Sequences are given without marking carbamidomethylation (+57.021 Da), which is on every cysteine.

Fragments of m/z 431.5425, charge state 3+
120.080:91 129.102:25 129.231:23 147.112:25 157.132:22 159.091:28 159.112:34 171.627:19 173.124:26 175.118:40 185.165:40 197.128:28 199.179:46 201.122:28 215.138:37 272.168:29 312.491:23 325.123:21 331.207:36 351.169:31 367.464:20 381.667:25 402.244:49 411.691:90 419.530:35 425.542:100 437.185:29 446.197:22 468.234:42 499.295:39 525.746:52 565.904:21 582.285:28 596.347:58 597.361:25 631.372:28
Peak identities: 175.118 = y1; 215.138 = a2; 312.491 = y9^3+; 331.207 = y3; 402.244 = y4; 411.691 = y8^2+; 425.542 = precursor-H2O^3+; 468.234 = y9^2+; 525.746 = y10^2+; 582.285 = y11^2+
Putative peptide: EIDIGIPDAVGR plus a calcium ion in place of two protons (+37.947 Da), site not determined, probability 0.90
Observed mass: 1291.606 Da

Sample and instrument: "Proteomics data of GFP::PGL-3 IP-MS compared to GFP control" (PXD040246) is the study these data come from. organism=Caenorhabditis elegans. Recorded for this sample: material: embryos; treatment: heat stress (26 °C); extract: GFP-Trap immunoprecipitation. Enzymatic digestion was performed using trypsin. Mass spectrometer: Orbitrap Exploris 480. Fragmentation method: HCD.